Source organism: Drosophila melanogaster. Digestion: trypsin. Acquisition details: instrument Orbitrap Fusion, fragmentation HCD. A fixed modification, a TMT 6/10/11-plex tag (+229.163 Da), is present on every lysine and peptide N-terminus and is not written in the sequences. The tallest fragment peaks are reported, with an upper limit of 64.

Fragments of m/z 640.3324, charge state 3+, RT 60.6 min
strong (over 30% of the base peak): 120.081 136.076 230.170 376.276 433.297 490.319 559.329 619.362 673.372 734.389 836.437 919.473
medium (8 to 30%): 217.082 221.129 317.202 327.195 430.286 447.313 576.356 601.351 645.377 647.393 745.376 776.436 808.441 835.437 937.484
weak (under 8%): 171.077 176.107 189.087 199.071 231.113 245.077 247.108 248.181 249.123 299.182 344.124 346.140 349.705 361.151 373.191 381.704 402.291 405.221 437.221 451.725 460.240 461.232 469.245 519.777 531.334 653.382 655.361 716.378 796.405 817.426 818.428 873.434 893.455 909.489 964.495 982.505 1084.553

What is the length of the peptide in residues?
It has 13 residues.

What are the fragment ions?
[(376.276, "y1+ +K"), (433.297, "y2+ +G"), (490.319, "y3+ +G"), (619.362, "y4+ +E"), (734.389, "y5+ +D"), (835.437, "y6+ +T"), (982.505, "y7+ +F"), (317.202, "b1+ +S"), (430.286, "b2+ +L"), (559.329, "b3+ +E"), (673.372, "b4+ +N"), (836.437, "b5+ +Y"), (937.484, "b6+ +T"), (1084.553, "b7+ +F"), (601.351, "y4-H2O+"), (716.378, "y5-H2O+"), (817.426, "y6-H2O+"), (964.495, "y7-H2O+"), (655.361, "b4-H2O+"), (818.428, "b5-H2O+"), (919.473, "b6-H2O+"), (402.291, "a2+"), (531.334, "a3+"), (645.377, "a4+"), (808.441, "a5+"), (909.489, "a6+"), (189.087, "internal TD-CO"), (199.071, "internal TD-H2O"), (217.082, "internal TD"), (221.129, "internal TF-CO"), (231.113, "internal TF-H2O"), (245.077, "internal DE"), (249.123, "internal TF"), (120.081, "immonium F"), (136.076, "immonium Y"), (230.170, "cleaved tag")]

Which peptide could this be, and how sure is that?
SLENYTFTDEGGK
Confidence in the match: 0.99

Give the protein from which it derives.
Liquid facets-Related, isoform D (lqfR, Q8IN05), residues 114 to 126.

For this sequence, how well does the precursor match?
Error in ppm: +1.5 (calculated m/z 640.3315).

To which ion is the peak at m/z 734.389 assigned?
Ion: y5+. m/z: 734.389. Corresponds to the last 5 residues (DEGGK), charge 1+.